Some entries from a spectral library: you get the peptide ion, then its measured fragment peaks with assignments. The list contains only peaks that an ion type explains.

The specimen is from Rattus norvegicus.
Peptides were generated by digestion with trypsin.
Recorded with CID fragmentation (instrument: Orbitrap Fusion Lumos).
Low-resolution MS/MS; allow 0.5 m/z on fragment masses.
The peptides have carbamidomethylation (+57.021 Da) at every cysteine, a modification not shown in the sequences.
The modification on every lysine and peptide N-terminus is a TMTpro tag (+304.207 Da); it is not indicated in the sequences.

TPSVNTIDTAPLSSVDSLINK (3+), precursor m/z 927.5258
- 406.3	15 b1
- 451.3	41 y1
- 452.5	13 y1 13C
- 548.3	10 y2-NH3
- 565.4	70 y2
- 566.4	12 y2 13C
- 644.0	63 b10-H2O++
- 661.4	13 y3-NH3 or a4
- 678.4	85 y3
- 679.4	19 y3 13C
- 689.5	13 b4
- 739.1	35 y11++
- 758.0	9 b12++
- 791.6	10 y4
- 792.6	10 b13-H2O++
- 801.6	18 b13++
- 803.4	9 b5
- 836.0	12 b14-H2O++
- 873.5	19 y14-H2O++
- 878.6	13 y5
- 885.7	35 b15-H2O++
- 904.5	10 b6
- 986.7	11 b17-H2O++
- 993.6	51 y6
- 994.7	10 y6 13C
- 995.7	19 b17++
- 1017.6	33 b7
- 1018.6	10 b7 13C
- 1043.3	66 b18-H2O++
- 1052.2	17 b18++
- 1092.7	10 y7
- 1099.8	11 b19-H2O++
- 1108.5	34 b19++
- 1179.7	11 y8
- 1233.7	15 b9
- 1304.7	100 b10
- 1305.7	44 b10 13C
- 1476.8	21 y11
- 1477.8	9 y11 13C
ID confidence: 0.99